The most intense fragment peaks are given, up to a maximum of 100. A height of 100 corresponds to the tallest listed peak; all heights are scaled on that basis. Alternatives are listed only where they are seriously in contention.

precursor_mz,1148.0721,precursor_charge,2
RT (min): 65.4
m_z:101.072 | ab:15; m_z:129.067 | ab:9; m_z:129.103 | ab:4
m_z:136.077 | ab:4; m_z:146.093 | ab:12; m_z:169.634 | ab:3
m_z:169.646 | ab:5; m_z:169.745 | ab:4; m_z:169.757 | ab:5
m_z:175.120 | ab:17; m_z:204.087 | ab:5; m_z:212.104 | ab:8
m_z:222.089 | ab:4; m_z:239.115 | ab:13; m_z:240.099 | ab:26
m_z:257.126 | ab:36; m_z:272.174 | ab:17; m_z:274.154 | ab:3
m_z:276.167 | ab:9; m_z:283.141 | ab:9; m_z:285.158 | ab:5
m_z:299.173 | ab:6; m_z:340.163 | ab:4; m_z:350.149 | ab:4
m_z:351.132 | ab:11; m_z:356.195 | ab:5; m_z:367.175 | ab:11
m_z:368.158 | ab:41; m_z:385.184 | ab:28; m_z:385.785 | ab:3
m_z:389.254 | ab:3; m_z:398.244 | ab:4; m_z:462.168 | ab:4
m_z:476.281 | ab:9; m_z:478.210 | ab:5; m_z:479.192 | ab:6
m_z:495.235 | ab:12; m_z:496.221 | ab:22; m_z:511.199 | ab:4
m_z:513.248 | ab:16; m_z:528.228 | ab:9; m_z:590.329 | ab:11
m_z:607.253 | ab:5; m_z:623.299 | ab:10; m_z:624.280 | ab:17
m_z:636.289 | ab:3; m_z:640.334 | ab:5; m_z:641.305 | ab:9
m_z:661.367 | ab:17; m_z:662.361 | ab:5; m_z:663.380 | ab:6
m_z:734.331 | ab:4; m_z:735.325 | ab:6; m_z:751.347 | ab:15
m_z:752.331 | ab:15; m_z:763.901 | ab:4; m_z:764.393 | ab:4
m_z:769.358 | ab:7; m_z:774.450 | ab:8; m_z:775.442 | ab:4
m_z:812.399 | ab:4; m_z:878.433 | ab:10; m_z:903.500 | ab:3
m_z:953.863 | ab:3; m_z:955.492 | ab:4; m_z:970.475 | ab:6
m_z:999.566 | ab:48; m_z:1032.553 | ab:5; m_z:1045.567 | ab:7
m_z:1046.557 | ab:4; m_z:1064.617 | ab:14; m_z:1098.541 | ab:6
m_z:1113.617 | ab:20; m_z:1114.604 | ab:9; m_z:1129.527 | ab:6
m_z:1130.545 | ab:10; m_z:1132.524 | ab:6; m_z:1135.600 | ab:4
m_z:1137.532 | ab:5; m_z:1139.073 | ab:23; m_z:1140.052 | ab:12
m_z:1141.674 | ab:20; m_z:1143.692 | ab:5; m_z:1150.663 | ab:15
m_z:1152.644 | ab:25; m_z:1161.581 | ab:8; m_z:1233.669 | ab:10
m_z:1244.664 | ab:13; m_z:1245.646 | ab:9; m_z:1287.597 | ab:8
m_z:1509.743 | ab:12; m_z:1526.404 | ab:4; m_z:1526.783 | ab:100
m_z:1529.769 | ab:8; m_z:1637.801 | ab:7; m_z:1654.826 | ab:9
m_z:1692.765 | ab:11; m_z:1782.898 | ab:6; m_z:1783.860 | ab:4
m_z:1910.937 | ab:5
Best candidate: QQQQQQPGQMNPQLANSLTR (prob. 99%)
Calculated mass: 2294.1186 Da | Bond coverage: 15 of 19 | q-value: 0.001 | Protein's organism: Candida albicans | Measured neutral mass: 2294.130 Da | Order not shown by the fragments: P7-Q9, P12-Q13
Assignments: y1 +R = 175.12, y2 +T = 276.17, y3 +L = 389.25, y4 +S = 476.28, y5 +N = 590.33, y6 +A = 661.37, y7 +L = 774.45, y9 +PQ = 999.57, y10 +N = 1113.62, y11 +M = 1244.66, y14 +PGQ = 1526.78, y14^2 = 763.90, y15 +Q = 1654.83, y16 +Q = 1782.90, y17 +Q = 1910.94, b2 +QQ = 257.13, b3 +Q = 385.18, b4 +Q = 513.25, b5 +Q = 641.31, b6 +Q = 769.36, y14-17 = 1509.74, y15-17 = 1637.80, b2-18 = 239.12, b2-17 = 240.10, b3-18 = 367.18, b3-17 = 368.16, b4-18 = 495.24, b4-17 = 496.22, b5-18 = 623.30, b5-17 = 624.28, b6-18 = 751.35, b6-17 = 752.33, a1 = 101.07, p-18^2 = 1139.07, NP internal = 212.10, QPG internal = 283.14, LAN internal = 299.17, NPQ internal = 340.16, PGQMN internal = 528.23

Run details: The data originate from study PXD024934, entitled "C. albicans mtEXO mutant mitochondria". Material from Candida albicans was analysed. Sample conditions: material: isolated mitochondria; extract: FASP trypsin digest. Digestion protease: trypsin. Mass spectrometer LTQ Orbitrap Elite, fragmentation HCD.